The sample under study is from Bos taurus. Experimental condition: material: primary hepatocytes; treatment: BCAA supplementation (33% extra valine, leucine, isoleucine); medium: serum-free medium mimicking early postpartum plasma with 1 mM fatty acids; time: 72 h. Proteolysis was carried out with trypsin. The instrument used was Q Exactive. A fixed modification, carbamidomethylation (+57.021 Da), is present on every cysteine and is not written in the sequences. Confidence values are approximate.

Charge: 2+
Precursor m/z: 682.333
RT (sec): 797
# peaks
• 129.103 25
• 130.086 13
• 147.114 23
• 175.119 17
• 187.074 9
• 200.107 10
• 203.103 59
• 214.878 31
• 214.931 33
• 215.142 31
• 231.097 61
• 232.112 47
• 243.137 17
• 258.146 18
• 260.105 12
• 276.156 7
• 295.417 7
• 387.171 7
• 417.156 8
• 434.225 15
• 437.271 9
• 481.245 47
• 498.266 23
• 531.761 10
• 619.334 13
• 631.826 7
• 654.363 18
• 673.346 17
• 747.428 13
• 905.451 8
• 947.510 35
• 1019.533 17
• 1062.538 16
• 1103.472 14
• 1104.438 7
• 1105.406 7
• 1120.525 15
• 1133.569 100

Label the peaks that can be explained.
y10 (1133.57), b2 (231.10), a2 (203.10), y8 (947.51), y1-H2O (129.10), y1 (147.11), y2-H2O (258.15), y9 (1062.54), y6 (747.43), y5 (619.33), y1-NH3 (130.09), y9^2 (531.76), b4 (417.16), y2 (276.16)

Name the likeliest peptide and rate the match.
1) TEADAEKTLEEK (99%)

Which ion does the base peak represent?
You are looking at y10 at m/z 1133.569, which corresponds to the last 10 residues (ADAEKTLEEK), charge 1+.

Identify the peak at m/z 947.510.
The m/z 947.510 peak is y8, meaning the last 8 residues (AEKTLEEK), charge 1+.

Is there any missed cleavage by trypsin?
Missed sites: 1, after K7.